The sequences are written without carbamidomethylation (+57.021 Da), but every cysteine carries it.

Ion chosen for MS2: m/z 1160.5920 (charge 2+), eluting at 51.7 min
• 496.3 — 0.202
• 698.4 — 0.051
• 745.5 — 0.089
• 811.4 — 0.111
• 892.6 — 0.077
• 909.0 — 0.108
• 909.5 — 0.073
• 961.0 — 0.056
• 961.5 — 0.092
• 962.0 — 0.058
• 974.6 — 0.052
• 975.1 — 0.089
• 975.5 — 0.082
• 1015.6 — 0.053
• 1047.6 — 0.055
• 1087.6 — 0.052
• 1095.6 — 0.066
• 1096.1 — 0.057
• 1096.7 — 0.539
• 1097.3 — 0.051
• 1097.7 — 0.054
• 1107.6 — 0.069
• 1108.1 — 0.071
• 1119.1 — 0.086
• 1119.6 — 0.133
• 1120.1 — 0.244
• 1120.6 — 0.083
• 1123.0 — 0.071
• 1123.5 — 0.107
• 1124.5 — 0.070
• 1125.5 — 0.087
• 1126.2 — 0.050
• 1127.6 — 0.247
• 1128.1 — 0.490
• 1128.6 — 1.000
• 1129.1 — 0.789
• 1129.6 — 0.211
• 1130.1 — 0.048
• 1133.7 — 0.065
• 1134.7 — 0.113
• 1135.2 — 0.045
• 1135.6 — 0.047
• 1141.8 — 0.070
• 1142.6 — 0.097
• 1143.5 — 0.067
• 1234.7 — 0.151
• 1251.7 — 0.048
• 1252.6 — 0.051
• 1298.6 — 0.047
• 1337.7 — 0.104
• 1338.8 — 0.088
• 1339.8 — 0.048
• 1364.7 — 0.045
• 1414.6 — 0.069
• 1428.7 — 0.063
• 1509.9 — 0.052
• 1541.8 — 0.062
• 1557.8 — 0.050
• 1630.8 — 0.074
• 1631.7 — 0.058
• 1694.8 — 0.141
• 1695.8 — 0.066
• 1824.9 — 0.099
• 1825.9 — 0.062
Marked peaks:
  496.3 y4
  698.4 y6
  811.4 y7
  1428.7 y12
  1557.8 y13
  1694.8 y14
  1047.6 y18(2+)
  892.6 b8
  1133.7 b10
  1509.9 b13
  1824.9 b16
  909.5 y8-17
  1298.6 y11-17
  745.5 b7-18
  1695.8 y14 isotope
  1825.9 b16 isotope
Proposed sequence: ILTGIKHELQM[Oxidation]NDLSDYGTR (confidence 0.90)
Modifications: oxidation on M11
Calculated monoisotopic mass: 2319.1529 Da
Explained intensity: 17%
Bond coverage: 8 of 19
Measured neutral mass: 2319.169 Da

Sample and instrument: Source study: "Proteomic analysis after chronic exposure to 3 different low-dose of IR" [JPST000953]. Experimental condition: organism: Oryzias latipes; material: whole body. Enzyme: trypsin. MS2 resolution: low (0.5 m/z tolerance).